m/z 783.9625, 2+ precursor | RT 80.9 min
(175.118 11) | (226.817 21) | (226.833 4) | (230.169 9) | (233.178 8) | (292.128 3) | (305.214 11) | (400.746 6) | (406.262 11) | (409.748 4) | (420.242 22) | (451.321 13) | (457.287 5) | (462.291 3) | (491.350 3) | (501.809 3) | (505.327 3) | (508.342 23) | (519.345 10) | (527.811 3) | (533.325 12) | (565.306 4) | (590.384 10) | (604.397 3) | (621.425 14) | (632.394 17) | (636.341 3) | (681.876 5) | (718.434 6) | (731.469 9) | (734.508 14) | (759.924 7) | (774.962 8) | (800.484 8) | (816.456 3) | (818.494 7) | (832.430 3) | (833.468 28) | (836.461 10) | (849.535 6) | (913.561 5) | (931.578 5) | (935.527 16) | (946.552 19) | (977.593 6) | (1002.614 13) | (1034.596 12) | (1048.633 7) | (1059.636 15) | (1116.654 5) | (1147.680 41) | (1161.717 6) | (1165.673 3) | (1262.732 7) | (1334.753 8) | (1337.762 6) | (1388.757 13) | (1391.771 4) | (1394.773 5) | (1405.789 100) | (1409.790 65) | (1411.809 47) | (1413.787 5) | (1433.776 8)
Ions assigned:
y_10 1147.680
b_1 420.242
b_3 632.394
y_8 935.527
b_7 1002.614
b_2 533.325
y_9 1034.596
y_1 175.118
whole tag 305.214
y_7 836.461
b_5-H2O 800.484
parent-H2O(2+) 774.962
b_5 818.494
b_6 931.578
b_6-H2O 913.561
y_4 565.306
y_5 636.341
b_8 1165.673
a_3 604.397
a_2 505.327
Possible identities:
1) [TMTpro]-DLVVSLAYQVR - firm, 99%
PTMs: a TMTpro tag on the N-terminus; Calculated monoisotopic mass: 1565.9102 Da; Precursor error: +0.2 ppm; Bond coverage: 9 of 10; Precursor neutral mass: 1565.910 Da; Order taken from the database: Q9-V10
Apparently also in the isolation window: [TMTpro]-TLAQDILGK[TMTpro], charge 2, m/z 783.99; its peaks: y_1 451.321, y_2 508.342, b_2 519.345, b_3 590.384, y_3 621.425, y_4 734.508, b_5 833.468, y_5 849.535, b_6 946.552, y_6 977.593, y_7 1048.633, b_7 1059.636, b_8 1116.654, y_8 1161.717

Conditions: The digesting enzyme was trypsin. Measurements were performed with Orbitrap Fusion Lumos as the instrument.